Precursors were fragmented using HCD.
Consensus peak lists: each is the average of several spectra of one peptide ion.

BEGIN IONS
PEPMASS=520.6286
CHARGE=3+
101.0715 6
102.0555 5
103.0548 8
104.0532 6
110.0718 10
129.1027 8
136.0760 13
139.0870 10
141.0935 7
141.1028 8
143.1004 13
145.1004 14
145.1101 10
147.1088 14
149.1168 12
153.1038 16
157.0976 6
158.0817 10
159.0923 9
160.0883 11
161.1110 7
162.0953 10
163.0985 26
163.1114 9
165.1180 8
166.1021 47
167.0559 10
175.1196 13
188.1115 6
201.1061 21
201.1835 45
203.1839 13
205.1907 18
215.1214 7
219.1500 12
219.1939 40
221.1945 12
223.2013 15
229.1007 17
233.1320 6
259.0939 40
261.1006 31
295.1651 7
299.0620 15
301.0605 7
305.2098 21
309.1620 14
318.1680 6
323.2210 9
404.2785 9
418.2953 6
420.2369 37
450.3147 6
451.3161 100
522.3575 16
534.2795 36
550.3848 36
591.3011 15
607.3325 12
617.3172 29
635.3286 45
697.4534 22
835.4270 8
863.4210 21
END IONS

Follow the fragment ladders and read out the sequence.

Converting the precursor at m/z 520.6286 (3+) to neutral mass gives 1558.864 Da.

With water plus a proton (19.018) as the starting point, the y ladder from the C-terminus reads:
y1 451.3161: +432.2983 = K(+304.21)
y2 550.3848: +99.0687 = V
y3 697.4534: +147.0686 = F
From the last y ion to the intact peptide (MH+): 862.42 = residues left unassigned

b series, read from the N-terminus, beginning at a proton (1.007):
b1 420.2369: +419.2296 = D with the terminal +304.21
b2 534.2795: +114.0426 = N
b3 635.3286: +101.0491 = T
b5 863.4210: +228.0924 = possibly D + L/I, or E + V, or M + P, or N + N
Spacing between the final b ion and MH+ minus water: 678.44 = residues left unassigned

These singly charged ions give only part of the sequence: [iTRAQ8plex]-DNT<gap 228.0924>FVK[iTRAQ8plex].

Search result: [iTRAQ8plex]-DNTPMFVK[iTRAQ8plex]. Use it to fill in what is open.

Gap 228.0924 -> PM (228.093)
Total: 1558.864 Da calculated, 1558.864 Da from the precursor.

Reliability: high, 99%
What each peak is: M immonium = 104.0532, whole tag = 305.2098, b1+ = 420.2369, y1+ = 451.3161, b2+ = 534.2795, y2+ = 550.3848, a3+ = 607.3325, b3-H2O+ = 617.3172, b3+ = 635.3286, y3+ = 697.4534, a5+ = 835.4270, b5+ = 863.4210